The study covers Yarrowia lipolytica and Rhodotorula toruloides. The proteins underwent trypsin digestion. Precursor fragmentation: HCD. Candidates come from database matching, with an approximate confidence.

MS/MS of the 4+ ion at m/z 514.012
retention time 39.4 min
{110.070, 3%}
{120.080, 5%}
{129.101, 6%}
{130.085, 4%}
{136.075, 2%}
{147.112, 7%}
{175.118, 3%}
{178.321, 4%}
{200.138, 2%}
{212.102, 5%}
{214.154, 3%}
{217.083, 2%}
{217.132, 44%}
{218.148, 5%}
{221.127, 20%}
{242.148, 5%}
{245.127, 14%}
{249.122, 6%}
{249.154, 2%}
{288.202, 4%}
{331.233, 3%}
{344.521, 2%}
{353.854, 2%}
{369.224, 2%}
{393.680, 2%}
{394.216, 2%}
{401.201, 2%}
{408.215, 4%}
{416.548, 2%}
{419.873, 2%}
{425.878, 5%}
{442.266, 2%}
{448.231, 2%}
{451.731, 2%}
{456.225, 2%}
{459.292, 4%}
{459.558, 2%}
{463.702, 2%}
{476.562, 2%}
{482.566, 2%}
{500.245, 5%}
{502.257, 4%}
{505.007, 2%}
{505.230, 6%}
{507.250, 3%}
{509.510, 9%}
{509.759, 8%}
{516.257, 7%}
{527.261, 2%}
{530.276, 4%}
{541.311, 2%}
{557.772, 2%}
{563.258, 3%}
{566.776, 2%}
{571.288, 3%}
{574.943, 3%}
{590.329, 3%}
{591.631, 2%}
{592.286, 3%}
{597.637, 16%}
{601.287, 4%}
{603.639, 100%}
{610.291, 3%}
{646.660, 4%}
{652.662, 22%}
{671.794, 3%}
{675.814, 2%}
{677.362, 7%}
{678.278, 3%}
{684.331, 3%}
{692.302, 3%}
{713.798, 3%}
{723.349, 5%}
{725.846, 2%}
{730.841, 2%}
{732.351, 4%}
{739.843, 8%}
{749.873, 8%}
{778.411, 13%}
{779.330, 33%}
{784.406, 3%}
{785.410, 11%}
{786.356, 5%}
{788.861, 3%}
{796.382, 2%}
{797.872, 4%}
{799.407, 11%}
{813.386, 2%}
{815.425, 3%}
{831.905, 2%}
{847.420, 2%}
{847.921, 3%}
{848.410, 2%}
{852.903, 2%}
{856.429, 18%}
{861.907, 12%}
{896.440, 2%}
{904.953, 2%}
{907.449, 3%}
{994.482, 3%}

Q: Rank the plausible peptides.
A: PFPNVNRPHSETSMQLAK, 99%

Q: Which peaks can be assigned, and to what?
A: y16^3 603.639, a2 217.132, y17^3 652.662, y15^2 856.429, b2 245.127, y7 778.411, b15^2 861.907, y14^2 799.407, precursor-H2O^4 509.510, precursor-NH3^4 509.759, y13^2 749.873, y1 147.112, y6 677.362, y1-H2O 129.101, imm F 120.080, internal-PN 212.102, b13-H2O^2 723.349, y13^3 500.245, internal-QL 242.148, y2 218.148, b11^3 425.878, b14^2 797.872, b9^2 530.276, y4 459.292, y1-NH3 130.085, b13^2 732.351, y5 590.329, y3 331.233, y8 907.449, y12-NH3^2 684.331, imm H 110.070, internal-QL-CO 214.154, y9 994.482, b14-H2O^2 788.861, y15-NH3^2 847.921, y15^3 571.288, b15^3 574.943, b12^3 459.558, y16^2 904.953, y4-NH3 442.266, y2-H2O 200.138, b4 456.225, b15-H2O^2 852.903, internal-SE 217.083, b9^3 353.854, y16-NH3^2 896.440, y15-H2O^2 847.420

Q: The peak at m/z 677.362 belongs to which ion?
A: m/z 677.362 corresponds to y6, i.e. the last 6 residues (SMQLAK), charge 1+.

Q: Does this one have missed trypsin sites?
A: Zero.

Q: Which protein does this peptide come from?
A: HECT-type E3 ubiquitin transferase (RHTO0S_10e05402g, A0A061B5C4, Rhodotorula toruloides), residues 2067 to 2084 (other genes whose proteins hold it: 2).

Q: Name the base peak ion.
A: At m/z 603.639 the ion is y16^3, which denotes the last 16 residues (PNVNRPHSETSMQLAK), charge 3+.